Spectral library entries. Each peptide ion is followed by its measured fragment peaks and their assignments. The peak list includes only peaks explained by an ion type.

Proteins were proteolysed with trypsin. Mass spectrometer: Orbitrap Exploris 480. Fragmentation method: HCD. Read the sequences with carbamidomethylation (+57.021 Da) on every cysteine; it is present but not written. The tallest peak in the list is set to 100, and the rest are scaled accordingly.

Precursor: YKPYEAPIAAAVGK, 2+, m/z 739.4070
129.102, int 100 y1-H2O
136.076, int 8 imm(Y)
147.113, int 3 y1
186.124, int 2 y2-H2O
204.134, int 8 y2
228.133, int 2 int. AVG
233.128, int 15 int. PY-CO
261.123, int 12 int. PY
275.138, int 6 b2-NH3
292.165, int 28 b2
303.202, int 3 y3
353.218, int 1 int. APIA
364.149, int 1 int. YEA
372.192, int 1 b3-NH3
374.242, int 3 y4
389.219, int 1 b3
390.166, int 10 int. PYE
424.252, int 2 int. PIAAA
445.278, int 3 y5
461.202, int 12 int. PYEA
516.313, int 4 y6
523.325, int 3 int. PIAAAV
593.826, int 36 y12++
657.874, int 5 y13++
671.340, int 2 int. PYEAPI
726.451, int 27 y8
752.367, int 2 b6
797.488, int 16 y9
908.524, int 1 y10-H2O
926.530, int 20 y10
1089.593, int 11 y11
1168.628, int 1 y12-H2O
1175.609, int 3 b11
1186.646, int 80 y12
1274.679, int 2 b12
Confidence in the match: 99%